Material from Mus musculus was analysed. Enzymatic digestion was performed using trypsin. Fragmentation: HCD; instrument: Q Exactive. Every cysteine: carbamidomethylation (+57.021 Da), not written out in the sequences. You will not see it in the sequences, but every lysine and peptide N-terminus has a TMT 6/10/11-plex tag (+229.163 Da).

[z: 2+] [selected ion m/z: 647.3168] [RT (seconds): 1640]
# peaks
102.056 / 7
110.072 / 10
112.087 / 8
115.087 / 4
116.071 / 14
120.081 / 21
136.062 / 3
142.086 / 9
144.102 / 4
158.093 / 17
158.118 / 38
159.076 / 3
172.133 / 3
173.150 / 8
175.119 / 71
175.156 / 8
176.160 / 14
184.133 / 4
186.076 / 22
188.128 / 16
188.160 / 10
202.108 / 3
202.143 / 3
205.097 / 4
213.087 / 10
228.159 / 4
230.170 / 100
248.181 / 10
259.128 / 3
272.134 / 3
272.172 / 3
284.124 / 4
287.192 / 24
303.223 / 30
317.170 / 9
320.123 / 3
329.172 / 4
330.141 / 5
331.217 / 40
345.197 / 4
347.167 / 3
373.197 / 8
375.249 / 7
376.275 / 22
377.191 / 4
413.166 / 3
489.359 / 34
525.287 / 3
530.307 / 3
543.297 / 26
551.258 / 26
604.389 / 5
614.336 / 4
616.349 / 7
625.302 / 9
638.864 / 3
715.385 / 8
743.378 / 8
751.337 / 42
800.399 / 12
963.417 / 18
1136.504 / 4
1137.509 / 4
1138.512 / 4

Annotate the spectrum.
[(230.17, "cleaved tag"), (175.12, "y1"), (751.34, "y7"), (331.22, "b1"), (303.22, "a1"), (551.26, "y5"), (543.30, "b3"), (120.08, "imm F"), (963.42, "y9"), (158.09, "y1-NH3"), (800.40, "b6"), (715.39, "a5"), (112.09, "imm R-NH3"), (743.38, "b5"), (102.06, "imm E"), (330.14, "y3-NH3"), (284.12, "int PDA"), (614.34, "b4"), (320.12, "int FGD"), (525.29, "b3-H2O"), (347.17, "y3"), (272.13, "y2-H2O"), (413.17, "int PDAE")]

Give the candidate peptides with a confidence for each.
TPDAEGFGDR
Confidence in the match: firm, 99%

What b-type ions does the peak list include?
b1, b3, b4, b5 and b6.

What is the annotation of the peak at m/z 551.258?
The peak at m/z 551.258 comes from y5, that is, the last 5 residues (GFGDR), charge 1+.